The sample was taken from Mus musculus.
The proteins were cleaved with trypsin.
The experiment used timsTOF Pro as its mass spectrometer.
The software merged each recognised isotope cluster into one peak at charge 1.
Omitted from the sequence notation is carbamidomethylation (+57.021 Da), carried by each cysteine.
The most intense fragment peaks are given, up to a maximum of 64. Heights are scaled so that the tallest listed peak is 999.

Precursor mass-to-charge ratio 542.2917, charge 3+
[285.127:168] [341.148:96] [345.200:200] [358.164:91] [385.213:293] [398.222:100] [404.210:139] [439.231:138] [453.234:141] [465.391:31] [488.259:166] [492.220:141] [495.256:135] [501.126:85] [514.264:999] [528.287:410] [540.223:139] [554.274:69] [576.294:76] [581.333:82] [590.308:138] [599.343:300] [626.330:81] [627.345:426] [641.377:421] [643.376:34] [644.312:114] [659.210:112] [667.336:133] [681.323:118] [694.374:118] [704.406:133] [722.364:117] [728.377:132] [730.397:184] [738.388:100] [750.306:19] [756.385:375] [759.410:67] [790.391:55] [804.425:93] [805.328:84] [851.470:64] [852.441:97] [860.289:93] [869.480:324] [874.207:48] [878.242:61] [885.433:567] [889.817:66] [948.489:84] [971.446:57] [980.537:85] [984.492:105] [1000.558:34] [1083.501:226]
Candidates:
1) RDLEIEEVLFHPK (99%)
Chemical formula: C74H117N19O22; Error: -5.4 ppm; Bond coverage: 7 of 12; Precursor neutral mass: 1623.853 Da; Order not shown by the fragments: R1-L3, F10-K13
Fragment ions:
385.213,b3
514.264,b4
528.287,y4
627.345,b5
641.377,y5
738.388,b6-H2O
756.385,b6
851.470,y7-H2O
869.480,y7
885.433,b7
980.537,y8-H2O
984.492,b8